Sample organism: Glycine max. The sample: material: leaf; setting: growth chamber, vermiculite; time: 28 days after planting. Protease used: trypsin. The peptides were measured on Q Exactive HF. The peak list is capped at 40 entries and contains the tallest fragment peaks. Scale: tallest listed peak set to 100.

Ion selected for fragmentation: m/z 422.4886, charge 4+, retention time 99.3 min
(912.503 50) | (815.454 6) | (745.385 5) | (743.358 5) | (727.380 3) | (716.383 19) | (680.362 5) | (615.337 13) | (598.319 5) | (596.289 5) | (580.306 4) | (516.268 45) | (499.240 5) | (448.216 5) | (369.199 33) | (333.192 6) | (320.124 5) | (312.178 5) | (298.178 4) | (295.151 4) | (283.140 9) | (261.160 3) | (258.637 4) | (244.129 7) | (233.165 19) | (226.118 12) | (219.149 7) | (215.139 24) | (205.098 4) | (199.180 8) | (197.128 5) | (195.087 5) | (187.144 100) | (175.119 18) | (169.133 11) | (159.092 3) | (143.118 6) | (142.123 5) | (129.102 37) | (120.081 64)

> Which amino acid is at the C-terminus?
Arginine, symbol R.

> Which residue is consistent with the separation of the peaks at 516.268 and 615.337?
The residue mass of valine (V) is 99.068, which matches the gap of 99.069.

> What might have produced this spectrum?
TLLFGDKPVTVFGHR (prob. 99%)

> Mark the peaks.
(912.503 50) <y8> | (815.454 6) <y7> | (745.385 5) <unassigned> | (743.358 5) <unassigned> | (727.380 3) <unassigned> | (716.383 19) <y6> | (680.362 5) <y12^2> | (615.337 13) <y5> | (598.319 5) <unassigned> | (596.289 5) <unassigned> | (580.306 4) <unassigned> | (516.268 45) <y4> | (499.240 5) <y4-NH3> | (448.216 5) <internal FGDK> | (369.199 33) <y3> | (333.192 6) <unassigned> | (320.124 5) <internal FGD> | (312.178 5) <y2> | (298.178 4) <internal PVT> | (295.151 4) <y2-NH3> | (283.140 9) <unassigned> | (261.160 3) <internal LF> | (258.637 4) <y4^2> | (244.129 7) <internal DK> | (233.165 19) <internal LF-CO> | (226.118 12) <unassigned> | (219.149 7) <unassigned> | (215.139 24) <b2> | (205.098 4) <internal FG> | (199.180 8) <unassigned> | (197.128 5) <b2-H2O> | (195.087 5) <internal GH> | (187.144 100) <a2> | (175.119 18) <y1> | (169.133 11) <unassigned> | (159.092 3) <unassigned> | (143.118 6) <unassigned> | (142.123 5) <unassigned> | (129.102 37) <unassigned> | (120.081 64) <imm. F>

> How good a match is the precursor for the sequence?
The m/z calculates to 422.4886, so the error is 0.0 ppm.

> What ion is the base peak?
m/z 187.144 is assigned as a2, that is, the first 2 residues (TL), charge 1+, minus CO.

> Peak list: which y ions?
y1, y2, y3, y4, y5, y6, y7, y8 and y12.